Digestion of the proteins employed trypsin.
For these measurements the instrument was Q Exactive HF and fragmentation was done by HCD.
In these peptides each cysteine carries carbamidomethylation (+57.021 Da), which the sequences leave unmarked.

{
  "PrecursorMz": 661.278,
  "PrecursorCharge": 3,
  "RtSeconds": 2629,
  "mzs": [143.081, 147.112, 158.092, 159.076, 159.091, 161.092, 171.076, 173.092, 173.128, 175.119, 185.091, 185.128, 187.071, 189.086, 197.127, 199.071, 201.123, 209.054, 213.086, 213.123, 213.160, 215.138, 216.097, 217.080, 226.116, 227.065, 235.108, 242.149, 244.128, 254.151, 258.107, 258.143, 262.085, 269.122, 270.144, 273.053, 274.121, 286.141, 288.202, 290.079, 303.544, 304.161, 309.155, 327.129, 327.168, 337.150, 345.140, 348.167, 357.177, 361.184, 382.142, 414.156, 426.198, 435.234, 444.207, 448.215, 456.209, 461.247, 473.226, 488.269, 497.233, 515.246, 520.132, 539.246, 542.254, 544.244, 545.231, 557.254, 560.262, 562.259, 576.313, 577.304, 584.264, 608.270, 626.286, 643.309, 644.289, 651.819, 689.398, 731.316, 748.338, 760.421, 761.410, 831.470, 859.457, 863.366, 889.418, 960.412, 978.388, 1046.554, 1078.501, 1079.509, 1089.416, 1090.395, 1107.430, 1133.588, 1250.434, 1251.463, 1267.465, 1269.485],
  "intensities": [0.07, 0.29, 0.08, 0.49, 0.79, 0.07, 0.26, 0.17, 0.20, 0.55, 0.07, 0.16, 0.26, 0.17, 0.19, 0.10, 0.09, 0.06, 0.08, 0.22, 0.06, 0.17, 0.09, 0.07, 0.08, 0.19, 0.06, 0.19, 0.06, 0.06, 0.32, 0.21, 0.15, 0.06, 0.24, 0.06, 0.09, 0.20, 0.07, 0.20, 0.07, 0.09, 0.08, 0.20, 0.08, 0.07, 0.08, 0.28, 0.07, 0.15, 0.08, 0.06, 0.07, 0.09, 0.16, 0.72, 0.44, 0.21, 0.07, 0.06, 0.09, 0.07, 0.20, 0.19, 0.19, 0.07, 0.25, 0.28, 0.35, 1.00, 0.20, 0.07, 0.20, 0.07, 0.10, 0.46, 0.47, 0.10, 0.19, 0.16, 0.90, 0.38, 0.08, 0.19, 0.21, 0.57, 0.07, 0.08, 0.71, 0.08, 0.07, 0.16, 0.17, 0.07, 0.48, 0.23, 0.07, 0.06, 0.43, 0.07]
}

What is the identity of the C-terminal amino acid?
Arginine, i.e. R.

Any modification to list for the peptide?
No.

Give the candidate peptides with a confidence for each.
1. SAVGEASICEDDWNSGER, 0.99

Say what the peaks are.
158.092 y1-NH3
159.076 b2
159.091 imm. W
173.128 internal SI-CO
175.119 y1
187.071 internal GE
201.123 internal SI
216.097 y4-NH3²⁺
258.107 internal GEA
258.143 b3
262.085 internal CE-CO
274.121 internal IC
286.141 internal VGE
290.079 internal CE
304.161 y2
345.140 internal GEAS
357.177 internal AVGE
361.184 y3
426.198 b5-H2O
444.207 b5
448.215 y4
497.233 b6-H2O
515.246 b6
520.132 internal CEDD
544.244 y5-H2O
545.231 y5-NH3
562.259 y5
584.264 b7-H2O
731.316 y6-NH3
748.338 y6
863.366 y7
978.388 y8
1089.416 y9-H2O
1090.395 y9-NH3
1107.430 y9
1250.434 y10-NH3
1267.465 y10

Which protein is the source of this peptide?
Immunoglobulin heavy constant mu (IGHM, P01871), residues 283 to 300.